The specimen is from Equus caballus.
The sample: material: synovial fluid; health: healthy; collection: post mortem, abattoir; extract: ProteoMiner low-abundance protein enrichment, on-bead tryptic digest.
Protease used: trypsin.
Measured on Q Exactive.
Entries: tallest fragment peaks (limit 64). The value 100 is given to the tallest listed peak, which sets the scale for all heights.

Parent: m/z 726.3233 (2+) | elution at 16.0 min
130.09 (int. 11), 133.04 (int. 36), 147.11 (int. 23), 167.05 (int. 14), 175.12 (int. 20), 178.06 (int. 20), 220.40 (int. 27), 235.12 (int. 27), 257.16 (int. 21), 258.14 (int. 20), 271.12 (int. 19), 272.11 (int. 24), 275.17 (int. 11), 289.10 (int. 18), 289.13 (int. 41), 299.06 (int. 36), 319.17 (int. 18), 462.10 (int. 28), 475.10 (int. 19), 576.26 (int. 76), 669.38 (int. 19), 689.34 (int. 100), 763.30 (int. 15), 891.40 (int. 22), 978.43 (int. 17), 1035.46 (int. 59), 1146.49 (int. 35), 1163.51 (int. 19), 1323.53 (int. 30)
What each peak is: 133.04 Imm-C(cam) | 175.12 y1 | 271.12 b2-H2O | 272.11 b2-NH3 | 289.10 int C(cam)Q | 289.13 b2 | 319.17 y3 | 576.26 y5 | 689.34 y6 | 763.30 b7 | 891.40 y8 | 978.43 y9 | 1035.46 y10 | 1146.49 y11-NH3 | 1163.51 y11 | 1323.53 y12
Top candidate: KC(cam)QGSSDLPC(cam)SGR
Confidence: 99%
Could also be: none in contention
Modified residues: carbamidomethylation on C2 and carbamidomethylation on C10
Formula: C55H94N20O22S2
Calculated mass: 1450.6293 Da
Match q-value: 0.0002
Protein: Integrin beta-like protein 1 (ITGBL1, A0A9L0SZM1)
Location: 326-338
Protein's organism: Equus caballus
Observed mass: 1450.632 Da